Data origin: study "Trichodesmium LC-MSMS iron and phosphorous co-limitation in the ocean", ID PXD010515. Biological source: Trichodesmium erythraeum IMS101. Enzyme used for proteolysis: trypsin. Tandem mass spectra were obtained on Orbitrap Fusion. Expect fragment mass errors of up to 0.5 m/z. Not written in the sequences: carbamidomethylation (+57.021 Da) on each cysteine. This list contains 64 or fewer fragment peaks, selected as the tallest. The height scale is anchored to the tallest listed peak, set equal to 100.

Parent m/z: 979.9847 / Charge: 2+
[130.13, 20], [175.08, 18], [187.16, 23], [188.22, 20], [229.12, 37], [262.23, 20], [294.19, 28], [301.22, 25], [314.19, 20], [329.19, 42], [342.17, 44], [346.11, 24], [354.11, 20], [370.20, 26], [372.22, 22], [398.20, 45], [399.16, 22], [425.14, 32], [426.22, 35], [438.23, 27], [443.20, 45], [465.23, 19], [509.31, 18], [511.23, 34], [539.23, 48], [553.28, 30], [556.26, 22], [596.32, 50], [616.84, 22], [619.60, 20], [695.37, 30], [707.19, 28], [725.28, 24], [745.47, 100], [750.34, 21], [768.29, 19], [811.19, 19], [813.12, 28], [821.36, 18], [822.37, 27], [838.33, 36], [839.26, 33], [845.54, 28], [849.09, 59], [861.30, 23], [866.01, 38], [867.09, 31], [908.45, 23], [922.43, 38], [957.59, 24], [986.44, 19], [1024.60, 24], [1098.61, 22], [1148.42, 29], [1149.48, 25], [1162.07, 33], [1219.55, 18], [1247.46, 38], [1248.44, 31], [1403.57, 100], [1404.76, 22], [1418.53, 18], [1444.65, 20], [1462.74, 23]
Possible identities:
#1 TLNNIGVVYFNQGNYDK: secure
Calculated monoisotopic mass: 1957.9534 Da
Error: +0.7 ppm
Explained intensity: 37%
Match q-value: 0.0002
From protein: Tetratricopeptide TPR_2 (Tery_0607, Q118M3)
Residues: 201-217
Taxon: Trichodesmium erythraeum
Precursor neutral mass: 1957.955 Da
Order taken from the database: T1-N3, G6-V7, Y9-F10, N11-G13, D16-K17
Ion assignments:
262.23  y2
425.14  y3
539.23  y4
838.33  y7
1148.42  y9
1247.46  y10
1403.57  y12
329.19  b3
443.20  b4
556.26  b5
130.13  y1-17
707.19  y6-17
821.36  y7-17
426.22  b4-17
695.37  b7-17
187.16  a2
301.22  a3
596.32  y5 or b6-17
1149.48  y9 M+1
1248.44  y10 M+1
1404.76  y12 M+1